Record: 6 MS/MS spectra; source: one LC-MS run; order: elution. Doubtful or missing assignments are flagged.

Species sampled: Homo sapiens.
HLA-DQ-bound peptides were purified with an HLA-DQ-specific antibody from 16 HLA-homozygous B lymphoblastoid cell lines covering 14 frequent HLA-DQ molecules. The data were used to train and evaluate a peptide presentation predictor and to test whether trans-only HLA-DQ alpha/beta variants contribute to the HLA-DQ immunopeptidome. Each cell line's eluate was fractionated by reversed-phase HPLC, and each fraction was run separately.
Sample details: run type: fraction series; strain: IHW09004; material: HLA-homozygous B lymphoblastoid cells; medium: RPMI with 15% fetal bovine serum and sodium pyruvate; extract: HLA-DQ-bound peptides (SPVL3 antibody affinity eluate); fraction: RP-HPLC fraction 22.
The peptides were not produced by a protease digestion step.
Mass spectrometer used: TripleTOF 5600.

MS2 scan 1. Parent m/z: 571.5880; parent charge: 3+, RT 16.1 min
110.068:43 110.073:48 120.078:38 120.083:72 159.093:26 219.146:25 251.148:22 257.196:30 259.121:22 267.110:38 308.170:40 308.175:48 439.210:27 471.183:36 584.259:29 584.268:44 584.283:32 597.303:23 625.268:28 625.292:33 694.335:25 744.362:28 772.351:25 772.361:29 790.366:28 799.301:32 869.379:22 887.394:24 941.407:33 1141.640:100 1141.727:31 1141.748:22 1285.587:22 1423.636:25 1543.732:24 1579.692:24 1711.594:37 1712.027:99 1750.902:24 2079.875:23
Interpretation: VAHMWFDNQIHEAD
P(correct): 99%
Chemical formula: C76H105N21O23S | Monoisotopic mass: 1711.7413 Da | Cleavages seen: 8 of 13
Assigned peaks:
y4 471.18
y5 584.27
y8 941.41
b3 308.17
b4 439.21
b5 625.29
b6 772.36
b7 887.39
b13 1579.69
b13^2 790.37
b7-18 869.38
a6 744.36
imm. H 110.07
imm. F 120.08
imm. W 159.09

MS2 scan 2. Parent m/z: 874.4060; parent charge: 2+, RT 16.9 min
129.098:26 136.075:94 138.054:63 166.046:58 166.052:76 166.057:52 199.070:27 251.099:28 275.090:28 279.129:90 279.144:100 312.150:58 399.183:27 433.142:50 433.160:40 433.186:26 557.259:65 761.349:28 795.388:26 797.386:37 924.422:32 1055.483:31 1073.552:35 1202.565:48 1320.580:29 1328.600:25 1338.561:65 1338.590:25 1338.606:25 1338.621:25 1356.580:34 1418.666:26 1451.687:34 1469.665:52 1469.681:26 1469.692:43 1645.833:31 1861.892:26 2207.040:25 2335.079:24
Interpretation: DTLSEESYKDSTLIM[+15.9949]
P(correct): 90%
Chemical formula: C73H118N16O31S | Monoisotopic mass: 1746.7870 Da | Cleavages seen: 4 of 14
Assigned peaks:
y1 166.05
y10 1202.57
b12 1356.58
b13 1469.67
b2-18 199.07
b3-18 312.15
b4-18 399.18
b12-18 1338.56
int SEES 433.16
imm. Y 136.08

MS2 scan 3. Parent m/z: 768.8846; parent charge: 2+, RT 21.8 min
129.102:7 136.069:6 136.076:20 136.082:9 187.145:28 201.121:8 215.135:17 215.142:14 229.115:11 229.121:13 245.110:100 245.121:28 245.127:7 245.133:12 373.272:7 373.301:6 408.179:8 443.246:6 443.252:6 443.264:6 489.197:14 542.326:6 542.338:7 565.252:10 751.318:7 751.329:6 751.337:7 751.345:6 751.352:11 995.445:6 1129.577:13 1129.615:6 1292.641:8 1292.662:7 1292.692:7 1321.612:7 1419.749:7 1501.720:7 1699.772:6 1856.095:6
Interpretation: TIVEVWKDSAYPE
P(correct): 90%
Chemical formula: C71H105N15O23 | Monoisotopic mass: 1535.7508 Da | Cleavages seen: 5 of 12
Assigned peaks:
y2 245.11
y3 408.18
y8 995.45
b2 215.14
b4 443.25
b5 542.33
b10 1129.58
b11 1292.66
a2 187.15
int VE 229.12
imm. Y 136.08

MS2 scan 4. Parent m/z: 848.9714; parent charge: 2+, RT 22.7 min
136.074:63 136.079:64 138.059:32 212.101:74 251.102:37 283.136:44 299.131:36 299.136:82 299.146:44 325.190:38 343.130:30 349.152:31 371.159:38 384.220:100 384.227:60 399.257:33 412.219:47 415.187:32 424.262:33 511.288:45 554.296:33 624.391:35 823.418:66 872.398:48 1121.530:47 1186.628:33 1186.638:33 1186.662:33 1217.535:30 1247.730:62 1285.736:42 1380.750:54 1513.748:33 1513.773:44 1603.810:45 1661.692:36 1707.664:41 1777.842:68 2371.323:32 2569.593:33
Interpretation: SPNIVIALSGNKADLAN
P(correct): 90%
Chemical formula: C73H125N21O25 | Monoisotopic mass: 1695.9155 Da | Cleavages seen: 4 of 16
Assigned peaks:
y12 1186.64
b3 299.14
b4 412.22
b5 511.29
b14 1380.75
y4-17 415.19
a4 384.23
int PNI 325.19

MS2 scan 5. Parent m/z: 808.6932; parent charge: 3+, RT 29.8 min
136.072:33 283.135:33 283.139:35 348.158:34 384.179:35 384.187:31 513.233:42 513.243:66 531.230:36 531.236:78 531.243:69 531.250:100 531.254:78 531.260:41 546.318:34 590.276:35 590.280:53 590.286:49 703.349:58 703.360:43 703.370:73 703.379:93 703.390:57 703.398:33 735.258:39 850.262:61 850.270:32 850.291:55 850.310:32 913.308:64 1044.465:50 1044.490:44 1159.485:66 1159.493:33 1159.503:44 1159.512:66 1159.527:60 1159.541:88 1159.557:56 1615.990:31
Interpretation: IPSYIEPEDDYDDVEIPANTE
P(correct): 60%
Assigned peaks:
y5 531.24
b6 703.37
b9 1044.49
b10 1159.51
y5-18 513.23

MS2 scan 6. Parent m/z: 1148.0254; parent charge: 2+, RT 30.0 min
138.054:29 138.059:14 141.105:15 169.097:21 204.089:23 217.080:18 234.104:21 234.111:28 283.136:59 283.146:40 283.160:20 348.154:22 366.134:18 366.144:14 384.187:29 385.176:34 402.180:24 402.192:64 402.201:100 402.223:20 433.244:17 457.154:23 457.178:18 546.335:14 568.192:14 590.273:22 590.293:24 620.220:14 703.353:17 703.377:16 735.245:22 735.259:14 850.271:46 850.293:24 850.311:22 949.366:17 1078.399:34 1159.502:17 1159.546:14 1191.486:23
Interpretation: IPSYIEPEDDYDDVEIPANT
P(correct): 60%
Assigned peaks:
y2 234.11
y4 402.20
b6 703.38
b10 1159.50
y2-17 217.08
y4-18 384.19
y4-17 385.18
int PSY 348.15
int PEDD 457.15
int PEDDY 620.22
int PEDDYD 735.25